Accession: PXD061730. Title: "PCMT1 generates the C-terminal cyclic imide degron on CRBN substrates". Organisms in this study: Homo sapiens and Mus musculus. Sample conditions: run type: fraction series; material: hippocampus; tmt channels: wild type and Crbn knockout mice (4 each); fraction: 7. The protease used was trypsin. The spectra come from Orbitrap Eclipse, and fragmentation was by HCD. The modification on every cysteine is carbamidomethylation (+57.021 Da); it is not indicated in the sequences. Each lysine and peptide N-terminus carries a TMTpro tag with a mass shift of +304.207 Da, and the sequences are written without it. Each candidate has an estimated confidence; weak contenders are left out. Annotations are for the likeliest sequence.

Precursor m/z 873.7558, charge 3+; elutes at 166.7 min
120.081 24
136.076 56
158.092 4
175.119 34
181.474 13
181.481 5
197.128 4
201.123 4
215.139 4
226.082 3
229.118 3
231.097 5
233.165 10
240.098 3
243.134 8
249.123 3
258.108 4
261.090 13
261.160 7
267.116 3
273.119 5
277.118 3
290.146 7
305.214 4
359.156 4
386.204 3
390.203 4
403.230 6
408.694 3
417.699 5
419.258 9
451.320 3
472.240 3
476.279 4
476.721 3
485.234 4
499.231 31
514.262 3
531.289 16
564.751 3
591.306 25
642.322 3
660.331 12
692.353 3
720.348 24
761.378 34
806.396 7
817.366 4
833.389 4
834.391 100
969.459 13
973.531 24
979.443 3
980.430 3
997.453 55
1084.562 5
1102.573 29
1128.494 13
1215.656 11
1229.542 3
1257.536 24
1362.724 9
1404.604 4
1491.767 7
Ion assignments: 175.119 [y1 +R], 290.146 [y2 +D], 403.230 [y3 +L], 531.289 [y4 +Q], 660.331 [y5 +E], 761.378 [y6 +T], 973.531 [y8 +VL], 1102.573 [y9 +E], 1215.656 [y10 +L], 1362.724 [y11 +F], 1491.767 [y12 +E], 419.258 [b1 +N], 476.279 [b2 +G], 591.306 [b3 +D], 720.348 [b4 +E], 834.391 [b5 +N], 997.453 [b6 +Y], 1128.494 [b7 +M], 1257.536 [b8 +E], 1404.604 [b9 +F], 158.092 [y1-NH3], 273.119 [y2-NH3], 386.204 [y3-NH3], 514.262 [y4-NH3], 642.322 [y5-H2O], 1084.562 [y9-H2O], 817.366 [b5-NH3], 979.443 [b6-H2O], 980.430 [b6-NH3], 692.353 [a4], 806.396 [a5], 969.459 [a6], 1229.542 [a8], 197.128 [internal-LT-H2O], 201.123 [internal-EV-CO], 215.139 [internal-LT], 229.118 [internal-EV], 231.097 [internal-TE], 233.165 [internal-FL-CO], 240.098 [internal-EQ-H2O], 243.134 [internal-LE], 249.123 [internal-EF-CO], 258.108 [internal-EQ], 261.090 [internal-ME], 261.160 [internal-FL], 277.118 [internal-EF], 359.156 [internal-TEQ], 390.203 [internal-EFL], 472.240 [internal-LTEQ], 120.081 [imm F], 136.076 [imm Y], 305.214 [whole tag]
Candidates, best first:
#1 NGDENYMEFLEVLTEQLDR (confidence 99%)
Modifications: only the fixed ones
Calculated mass: 2618.2495 Da
Mass error: -1.5 ppm
Matched intensity: 89%
Source protein: Solute carrier family 12 member 5 (Slc12a5, Q91V14)
Protein positions: 1104-1122
Species: Mus musculus
Observed mass: 2618.246 Da
Order not fixed by the main ion series: V12-L13